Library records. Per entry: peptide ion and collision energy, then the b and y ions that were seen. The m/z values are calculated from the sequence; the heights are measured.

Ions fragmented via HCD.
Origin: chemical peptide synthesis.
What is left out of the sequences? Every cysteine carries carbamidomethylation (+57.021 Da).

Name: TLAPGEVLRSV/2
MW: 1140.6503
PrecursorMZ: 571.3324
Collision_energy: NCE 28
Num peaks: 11
215.139 47 b_2
286.176 16 b_3
361.219 3 y_3
428.748 100 y_8(2+)
464.267 30 y_9(2+)
474.303 5 y_4
573.372 7 y_5
702.414 4 y_6
759.436 16 y_7
856.489 73 y_8
927.526 26 y_9

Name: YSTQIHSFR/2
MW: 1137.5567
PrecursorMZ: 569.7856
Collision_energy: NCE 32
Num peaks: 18
175.119 55 y_1
251.103 19 b_2
273.643 6 y_4(2+)
322.187 9 y_2
330.185 7 y_5(2+)
352.150 4 b_3
394.214 6 y_6(2+)
409.219 41 y_3
444.738 49 y_7(2+)
480.209 8 b_4
488.254 36 y_8(2+)
546.278 100 y_4
593.293 5 b_5
659.362 70 y_5
730.352 6 b_6
787.421 31 y_6
888.469 39 y_7
975.501 20 y_8

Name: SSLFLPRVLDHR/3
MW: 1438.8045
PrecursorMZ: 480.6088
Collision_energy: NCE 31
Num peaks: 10
175.071 12 b_2
175.119 10 y_1
288.155 3 b_3
312.178 100 y_2
446.759 13 y_7(2+)
503.301 20 y_8(2+)
576.835 60 y_9(2+)
633.378 30 y_10(2+)
639.357 1 y_5
676.893 9 y_11(2+)

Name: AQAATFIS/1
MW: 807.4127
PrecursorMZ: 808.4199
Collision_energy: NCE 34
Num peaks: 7
200.103 67 b_2
219.134 19 y_2
271.140 100 b_3
342.177 29 b_4
443.225 27 b_5
590.293 47 b_6
703.377 12 b_7

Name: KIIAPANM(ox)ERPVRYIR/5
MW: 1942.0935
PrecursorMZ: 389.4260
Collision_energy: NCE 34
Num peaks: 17
175.119 100 y_1
242.186 12 b_2
288.203 7 y_2
304.187 3 y_4(2+)
320.535 20 y_7(3+)
353.722 3 y_5(2+)
355.270 86 b_3
363.549 5 y_8(3+)
402.248 42 y_6(2+)
426.307 53 b_4
450.575 24 y_10(3+)
451.266 19 y_3
474.254 59 y_11(3+)
480.299 20 y_7(2+)
506.605 47 y_12(3+)
590.335 5 b_15(3+)
675.359 3 y_10(2+)

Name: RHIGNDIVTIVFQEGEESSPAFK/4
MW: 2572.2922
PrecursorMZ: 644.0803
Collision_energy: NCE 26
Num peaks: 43
147.113 9 y_1
231.639 4 y_4(2+)
294.181 10 y_2
347.175 57 b_6(2+)
365.218 2 y_3
403.717 38 b_7(2+)
406.903 10 b_11(3+)
453.251 29 b_8(2+)
455.926 5 b_12(3+)
462.271 44 y_4
464.273 2 b_4
476.225 2 y_9(2+)
503.775 66 b_9(2+)
540.746 5 y_10(2+)
541.626 4 b_14(3+)
549.303 28 y_5
560.317 70 b_10(2+)
578.316 2 b_5
604.775 7 y_11(2+)
609.851 100 b_11(2+)
636.335 65 y_6
678.309 9 y_12(2+)
683.385 21 b_12(2+)
693.343 23 b_6
727.844 4 y_13(2+)
747.415 24 b_13(2+)
765.378 63 y_7
806.427 24 b_7
811.936 16 b_14(2+)
840.447 11 b_15(2+)
894.420 28 y_8
904.968 7 b_16(2+)
905.495 24 b_8
951.442 83 y_9
969.489 2 b_17(2+)
1006.543 12 b_9
1080.484 45 y_10
1119.627 18 b_10
1140.566 2 b_21(2+)
1208.543 11 y_11
1218.695 13 b_11
1355.611 6 y_12
1365.764 4 b_12

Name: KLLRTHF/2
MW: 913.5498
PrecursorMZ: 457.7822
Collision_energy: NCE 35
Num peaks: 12
166.086 72 y_1
242.186 9 b_2
303.145 19 y_2
375.243 74 b_6(2+)
393.735 9 y_6(2+)
404.193 9 y_3
511.371 5 b_4
560.294 21 y_4
612.419 5 b_5
673.378 100 y_5
749.478 12 b_6
786.462 93 y_6

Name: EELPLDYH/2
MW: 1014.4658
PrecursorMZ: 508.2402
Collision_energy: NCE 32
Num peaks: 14
156.077 73 y_1
259.092 100 b_2
319.140 80 y_2
322.656 89 y_5(2+)
372.177 61 b_3
379.198 7 y_6(2+)
434.167 28 y_3
469.229 38 b_4
547.251 71 y_4
582.313 14 b_5
644.304 100 y_5
757.388 16 y_6
860.404 33 b_7
886.430 63 y_7

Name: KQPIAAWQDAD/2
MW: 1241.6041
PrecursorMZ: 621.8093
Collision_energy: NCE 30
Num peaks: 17
134.045 18 y_1
205.082 42 y_2
257.161 29 b_2
320.109 16 y_3
354.214 6 b_3
398.229 19 b_7(2+)
448.167 25 y_4
462.259 10 b_8(2+)
467.298 42 b_4
519.772 14 b_9(2+)
538.335 39 b_5
609.372 100 b_6
634.247 13 y_5
795.451 56 b_7
923.510 25 b_8
986.458 16 y_9
1038.537 31 b_9

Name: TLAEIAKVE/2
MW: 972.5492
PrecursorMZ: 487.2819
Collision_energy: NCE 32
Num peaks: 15
148.060 11 y_1
215.139 100 b_2
247.129 10 y_2
280.176 1 y_5(2+)
286.176 30 b_3
375.224 47 y_3
415.219 10 b_4
446.261 44 y_4
528.303 3 b_5
559.345 30 y_5
599.340 1 b_6
688.388 24 y_6
759.425 66 y_7
826.503 2 b_8
872.509 2 y_8

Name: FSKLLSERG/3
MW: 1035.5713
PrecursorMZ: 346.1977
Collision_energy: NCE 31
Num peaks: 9
232.140 14 y_2
361.183 16 y_3
363.203 4 b_3
401.743 10 y_7(2+)
445.259 9 y_8(2+)
448.215 100 y_4
476.287 10 b_4
561.299 75 y_5
674.383 98 y_6

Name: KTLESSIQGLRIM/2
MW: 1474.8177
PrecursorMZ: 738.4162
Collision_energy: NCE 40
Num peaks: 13
150.058 8 y_1
230.150 15 b_2
419.243 12 y_3
532.328 8 y_4
589.349 31 y_5
607.349 6 b_11(2+)
717.408 27 y_6
830.492 21 y_7
917.524 31 y_8
1004.556 100 y_9
1133.598 63 y_10
1246.682 48 y_11
1347.730 38 y_12